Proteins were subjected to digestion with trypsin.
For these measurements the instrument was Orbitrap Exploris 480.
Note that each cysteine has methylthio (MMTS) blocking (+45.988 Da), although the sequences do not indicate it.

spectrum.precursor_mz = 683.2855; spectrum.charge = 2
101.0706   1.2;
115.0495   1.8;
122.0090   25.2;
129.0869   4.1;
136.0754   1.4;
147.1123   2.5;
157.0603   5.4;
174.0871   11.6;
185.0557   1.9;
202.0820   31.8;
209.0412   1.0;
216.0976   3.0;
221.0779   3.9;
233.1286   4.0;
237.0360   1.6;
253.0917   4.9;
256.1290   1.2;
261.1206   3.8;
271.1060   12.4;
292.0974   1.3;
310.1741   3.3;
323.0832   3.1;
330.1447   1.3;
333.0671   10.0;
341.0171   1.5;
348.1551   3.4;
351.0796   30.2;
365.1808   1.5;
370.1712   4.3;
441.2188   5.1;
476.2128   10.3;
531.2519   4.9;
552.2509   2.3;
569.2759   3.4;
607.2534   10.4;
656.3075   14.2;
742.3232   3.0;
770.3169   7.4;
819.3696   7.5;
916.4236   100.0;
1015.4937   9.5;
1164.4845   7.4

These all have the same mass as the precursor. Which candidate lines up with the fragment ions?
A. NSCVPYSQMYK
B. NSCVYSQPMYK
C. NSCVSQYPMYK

The answer is NSCVPYSQMYK, option A. Matched b and y ions per candidate: 11 for A, 8 for B and 8 for C.

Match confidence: very strong, 99%
Peak assignments: 101.0706 -> Q immonium, 136.0754 -> Y immonium, 147.1123 -> y1+, 174.0871 -> a2+, 185.0557 -> b2-NH3+, 202.0820 -> b2+, 209.0412 -> internal-SC-CO, 216.0976 -> internal-SQ, 237.0360 -> internal-SC, 310.1741 -> y2+, 323.0832 -> a3+, 330.1447 -> internal-PYS-H2O, 333.0671 -> b3-H2O+, 348.1551 -> internal-PYS, 351.0796 -> b3+, 441.2188 -> y3+, 476.2128 -> internal-PYSQ, 552.2509 -> y4-NH3+, 569.2759 -> y4+, 607.2534 -> internal-PYSQM, 656.3075 -> y5+, 770.3169 -> internal-PYSQMY, 819.3696 -> y6+, 916.4236 -> y7+, 1015.4937 -> y8+, 1164.4845 -> y9+